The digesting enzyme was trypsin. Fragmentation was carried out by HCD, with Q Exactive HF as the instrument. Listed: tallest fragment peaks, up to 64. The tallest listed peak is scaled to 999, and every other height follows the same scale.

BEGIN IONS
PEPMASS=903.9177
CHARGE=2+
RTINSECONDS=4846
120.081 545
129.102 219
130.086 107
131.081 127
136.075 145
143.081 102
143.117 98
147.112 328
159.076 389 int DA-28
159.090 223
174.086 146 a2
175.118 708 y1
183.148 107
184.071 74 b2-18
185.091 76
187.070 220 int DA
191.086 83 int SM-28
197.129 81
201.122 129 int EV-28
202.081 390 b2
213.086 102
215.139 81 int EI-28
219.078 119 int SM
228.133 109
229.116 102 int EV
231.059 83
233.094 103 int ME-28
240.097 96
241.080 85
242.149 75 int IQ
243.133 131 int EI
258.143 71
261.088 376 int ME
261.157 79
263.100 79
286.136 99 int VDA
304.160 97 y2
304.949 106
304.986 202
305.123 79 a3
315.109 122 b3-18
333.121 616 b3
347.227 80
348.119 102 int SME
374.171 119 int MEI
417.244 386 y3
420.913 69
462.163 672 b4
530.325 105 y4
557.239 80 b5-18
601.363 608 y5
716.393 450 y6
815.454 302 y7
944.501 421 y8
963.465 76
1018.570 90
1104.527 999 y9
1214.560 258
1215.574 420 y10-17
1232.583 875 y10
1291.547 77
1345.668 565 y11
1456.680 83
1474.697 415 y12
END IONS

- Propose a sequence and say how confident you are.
  NSMEIQC(cam)EVDALLER
Estimated probability: 99%
Other possibilities: none in contention

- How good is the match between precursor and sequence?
  A theoretical m/z of 903.9217 puts the error at -4.4 ppm.

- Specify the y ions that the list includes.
  y1, y2, y3, y4, y5, y6, y7, y8, y9, y10, y11 and y12.